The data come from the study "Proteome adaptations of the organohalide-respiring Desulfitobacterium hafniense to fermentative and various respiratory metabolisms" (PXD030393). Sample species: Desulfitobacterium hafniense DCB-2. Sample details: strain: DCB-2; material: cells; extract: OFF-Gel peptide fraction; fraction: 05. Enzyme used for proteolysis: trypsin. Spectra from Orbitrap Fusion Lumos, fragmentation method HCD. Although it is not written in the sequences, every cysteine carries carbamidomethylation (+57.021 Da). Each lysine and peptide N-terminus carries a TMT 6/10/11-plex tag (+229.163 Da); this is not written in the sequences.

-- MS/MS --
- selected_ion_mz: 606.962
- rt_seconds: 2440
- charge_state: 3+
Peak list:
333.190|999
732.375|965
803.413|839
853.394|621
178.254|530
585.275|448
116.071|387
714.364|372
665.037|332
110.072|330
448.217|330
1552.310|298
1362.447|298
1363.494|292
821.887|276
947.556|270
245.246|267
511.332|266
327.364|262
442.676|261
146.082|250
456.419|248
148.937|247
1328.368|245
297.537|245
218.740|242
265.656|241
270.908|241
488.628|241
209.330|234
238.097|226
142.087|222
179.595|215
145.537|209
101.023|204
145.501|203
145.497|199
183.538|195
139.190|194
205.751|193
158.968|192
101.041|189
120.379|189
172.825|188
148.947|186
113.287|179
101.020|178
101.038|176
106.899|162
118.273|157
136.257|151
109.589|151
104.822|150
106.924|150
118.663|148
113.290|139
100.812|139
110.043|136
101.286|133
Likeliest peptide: QETGSAVNAM(ox)HDGTR
Chance of being right: 0.75
Alternatives: something unlisted (confidence 0.25)
Precursor neutral mass: 1817.864 Da
Ions assigned:
ion	m/z
y3	333.19
b5	732.38
b6	803.41
y8-CH4SO	853.39
y5	585.28
b5-H2O	714.36
immonium H	110.07
y4	448.22